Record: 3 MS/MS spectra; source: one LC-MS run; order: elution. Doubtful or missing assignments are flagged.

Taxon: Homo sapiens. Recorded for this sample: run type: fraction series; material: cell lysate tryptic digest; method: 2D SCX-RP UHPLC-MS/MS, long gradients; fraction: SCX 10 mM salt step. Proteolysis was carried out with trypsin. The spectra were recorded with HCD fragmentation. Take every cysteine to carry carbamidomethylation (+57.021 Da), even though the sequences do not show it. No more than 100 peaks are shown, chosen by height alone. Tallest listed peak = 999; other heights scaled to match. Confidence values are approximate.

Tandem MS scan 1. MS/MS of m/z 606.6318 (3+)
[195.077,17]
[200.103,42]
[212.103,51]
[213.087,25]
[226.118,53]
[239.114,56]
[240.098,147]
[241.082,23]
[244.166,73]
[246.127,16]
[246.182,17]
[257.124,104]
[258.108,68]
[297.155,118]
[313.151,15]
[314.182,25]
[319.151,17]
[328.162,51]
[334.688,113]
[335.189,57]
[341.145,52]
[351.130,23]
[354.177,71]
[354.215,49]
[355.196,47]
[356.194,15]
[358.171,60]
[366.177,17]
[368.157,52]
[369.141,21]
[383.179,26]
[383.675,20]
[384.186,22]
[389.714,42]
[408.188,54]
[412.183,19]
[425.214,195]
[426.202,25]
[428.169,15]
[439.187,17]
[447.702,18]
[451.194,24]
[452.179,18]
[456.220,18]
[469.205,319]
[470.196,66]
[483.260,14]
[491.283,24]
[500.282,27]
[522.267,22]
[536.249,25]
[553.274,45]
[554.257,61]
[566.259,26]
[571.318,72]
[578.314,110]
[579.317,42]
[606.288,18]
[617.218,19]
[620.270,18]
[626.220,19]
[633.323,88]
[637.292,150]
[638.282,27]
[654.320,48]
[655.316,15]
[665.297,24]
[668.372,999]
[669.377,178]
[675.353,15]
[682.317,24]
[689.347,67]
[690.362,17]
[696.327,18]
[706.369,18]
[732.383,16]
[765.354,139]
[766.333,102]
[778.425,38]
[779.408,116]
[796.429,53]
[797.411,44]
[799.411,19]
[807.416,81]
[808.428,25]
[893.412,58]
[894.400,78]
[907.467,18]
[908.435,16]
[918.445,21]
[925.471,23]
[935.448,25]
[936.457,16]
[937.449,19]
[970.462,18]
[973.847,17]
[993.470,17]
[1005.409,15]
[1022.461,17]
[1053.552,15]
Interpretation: DPQQPAQQQ[Deamidated]QPAQQPK
Assignment confidence: 65%
Next best: DPQQPAQQ[Deamidated]QQPAQQPK (prob. 20%); DPQQPAQ[Deamidated]QQQPAQQPK (prob. 5%)
These differ only in where the modification sits.
Ion assignments (best match): y6 (668.372) | b4 (469.205) | internal QQPA (425.214) | y6 M+1 (669.377) | b6 (637.292) | b7 (765.354) | internal QPA (297.155) | y7-17 (779.408) | y6^2+ (334.688) | internal QQ (257.124) | y2 (244.166) | y5 (571.318) | internal PQQ (354.177) | internal QQ[Deamidated] (258.108) | internal PAQQQ[Deamidated] (554.257) | b8 (893.412) | y6^2+ M+1 (335.189) | internal PQ (226.118) | y7 (796.429) | b3 (341.145) | internal AQQ (328.162) | y3-18 (354.215) | y3-17 (355.196) | internal AQ (200.103) | y4 (500.282) | b5 (566.259) | b2 (213.087) | internal Q[Deamidated]QPA (426.202) | internal PAQQQ[Deamidated]Q (682.317) | b4-18 (451.194) | y8 (925.471) | internal PQQPA (522.267) | b4-17 (452.179) | b6-17 (620.270) | b9 (1022.461) | b2-18 (195.077) | y8-17 (908.435) | y12^2+ (675.353) | y9 (1053.552) | b9-17 (1005.409) | a3 (313.151) | y4-17 (483.260)

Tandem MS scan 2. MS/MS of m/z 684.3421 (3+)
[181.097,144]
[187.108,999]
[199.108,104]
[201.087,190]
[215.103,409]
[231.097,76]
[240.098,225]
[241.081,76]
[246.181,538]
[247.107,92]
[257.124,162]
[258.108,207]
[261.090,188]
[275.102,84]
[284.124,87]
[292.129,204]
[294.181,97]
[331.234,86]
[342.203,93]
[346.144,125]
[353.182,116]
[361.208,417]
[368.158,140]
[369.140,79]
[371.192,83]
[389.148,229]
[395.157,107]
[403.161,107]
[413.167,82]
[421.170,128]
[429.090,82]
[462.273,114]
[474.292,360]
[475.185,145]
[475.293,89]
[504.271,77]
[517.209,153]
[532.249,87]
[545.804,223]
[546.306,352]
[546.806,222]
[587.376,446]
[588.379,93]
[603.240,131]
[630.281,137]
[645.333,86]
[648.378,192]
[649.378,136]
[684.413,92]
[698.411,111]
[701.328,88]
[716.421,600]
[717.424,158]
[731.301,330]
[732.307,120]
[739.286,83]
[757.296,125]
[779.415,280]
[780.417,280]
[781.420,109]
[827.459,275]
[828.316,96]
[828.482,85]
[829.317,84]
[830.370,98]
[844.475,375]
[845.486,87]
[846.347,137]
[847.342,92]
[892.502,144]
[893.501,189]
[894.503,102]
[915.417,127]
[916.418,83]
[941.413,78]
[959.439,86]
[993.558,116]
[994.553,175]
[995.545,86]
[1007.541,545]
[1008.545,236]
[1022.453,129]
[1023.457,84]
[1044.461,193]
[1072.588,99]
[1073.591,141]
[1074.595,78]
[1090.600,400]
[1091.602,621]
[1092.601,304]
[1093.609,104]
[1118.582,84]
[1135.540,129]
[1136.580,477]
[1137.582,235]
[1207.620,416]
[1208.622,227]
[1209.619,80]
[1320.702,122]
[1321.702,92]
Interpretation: DVMQ[Deamidated]QQLAEYQELLDVK
Assignment confidence: 90%
Next best: DVMQQ[Deamidated]QLAEYQELLDVK (prob. 5%)
These differ only in where the modification sits.
Ion assignments (best match): a2 (187.108) | y6 (716.421) | y8 (1007.541) | y2 (246.181) | y9 (1136.580) | y5 (587.376) | y3 (361.208) | y10 (1207.620) | b2 (215.103) | y7 (844.475) | y4 (474.292) | b6 (731.301) | y8 M+1 (1008.545) | y9 M+1 (1137.582) | internal MQ[Deamidated]Q (389.148) | y10 M+1 (1208.622) | internal Q[Deamidated]Q (258.108) | internal YQ (292.129) | b9 (1044.461) | internal MQ[Deamidated] (261.090) | internal QQ (257.124) | y6 M+1 (717.424) | internal MQ[Deamidated]QQ (517.209) | b4 (475.185) | b5 (603.240) | internal EYQ (421.170) | b8 (915.417) | b3 (346.144) | y11 (1320.702) | b6 M+1 (732.307) | internal QEL-18 (353.182) | y6-18 (698.411) | internal EYQ-18 (403.161) | y5 M+1 (588.379) | internal LLD (342.203) | y11 M+1 (1321.702) | y4 M+1 (475.293) | y7 M+1 (845.486) | y9-18 (1118.582) | internal QEL (371.192) | b8 M+1 (916.418) | y10 M+2 (1209.619) | y8^2+ (504.271)
Apparently also in the isolation window: EATEEQSALPTLMSVMLAK, 3+, precursor 683.68. Ions: b2 (201.087) | y3 (331.234) | y4 (462.273) | y6 (648.378) | y7 (779.415) | b8 (846.347) | y8 (892.502) | y10 (1090.600)

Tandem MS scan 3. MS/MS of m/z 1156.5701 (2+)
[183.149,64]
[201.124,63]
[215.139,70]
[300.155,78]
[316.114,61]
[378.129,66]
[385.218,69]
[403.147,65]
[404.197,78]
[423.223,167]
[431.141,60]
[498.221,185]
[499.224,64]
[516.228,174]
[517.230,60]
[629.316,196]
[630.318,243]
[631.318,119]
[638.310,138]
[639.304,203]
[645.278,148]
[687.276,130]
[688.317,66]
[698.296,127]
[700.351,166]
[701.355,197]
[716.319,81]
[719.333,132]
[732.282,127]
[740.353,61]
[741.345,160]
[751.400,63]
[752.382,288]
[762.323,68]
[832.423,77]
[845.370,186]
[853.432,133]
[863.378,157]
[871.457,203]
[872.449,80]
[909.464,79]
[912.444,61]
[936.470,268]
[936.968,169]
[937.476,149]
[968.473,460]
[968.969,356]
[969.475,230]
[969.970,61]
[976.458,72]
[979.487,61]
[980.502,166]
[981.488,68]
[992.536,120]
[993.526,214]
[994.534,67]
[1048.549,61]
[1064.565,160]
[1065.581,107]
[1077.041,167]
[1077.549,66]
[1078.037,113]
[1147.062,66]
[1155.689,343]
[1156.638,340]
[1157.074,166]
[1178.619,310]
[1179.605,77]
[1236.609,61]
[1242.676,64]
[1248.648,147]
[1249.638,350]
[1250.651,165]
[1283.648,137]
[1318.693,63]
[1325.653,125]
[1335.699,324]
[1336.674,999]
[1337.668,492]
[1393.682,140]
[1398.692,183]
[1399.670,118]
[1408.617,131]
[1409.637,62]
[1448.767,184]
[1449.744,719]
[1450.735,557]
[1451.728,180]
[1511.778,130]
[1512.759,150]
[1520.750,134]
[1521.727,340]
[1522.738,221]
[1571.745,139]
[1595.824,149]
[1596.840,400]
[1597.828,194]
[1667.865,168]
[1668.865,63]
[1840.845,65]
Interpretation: LTADDEAFLSANAGAILSQ[Deamidated]FEK
Assignment confidence: 99%
Next best: none in contention
Ion assignments: y13 (1336.674) | y14 (1449.744) | y14 M+1 (1450.735) | y13 M+1 (1337.668) | y15 (1596.840) | y12 (1249.638) | y11 (1178.619) | y6 (752.382) | y9 (993.526) | y5 (639.304) | b8-18 (845.370) | b5-18 (498.221) | y14 M+2 (1451.728) | b5 (516.228) | y16 (1667.865) | y3 (423.223) | y12 M+1 (1250.651) | y10 (1064.565) | b8 (863.378) | b6 (645.278) | b7-18 (698.296) | b7 (716.319) | b9 (976.458) | b2 (215.139) | y9 M+1 (994.534) | a7 (688.317) | internal TADD (403.147) | b5-18 M+1 (499.224) | y16 M+1 (1668.865) | internal DEA (316.114) | b5 M+1 (517.230) | internal ADDE (431.141)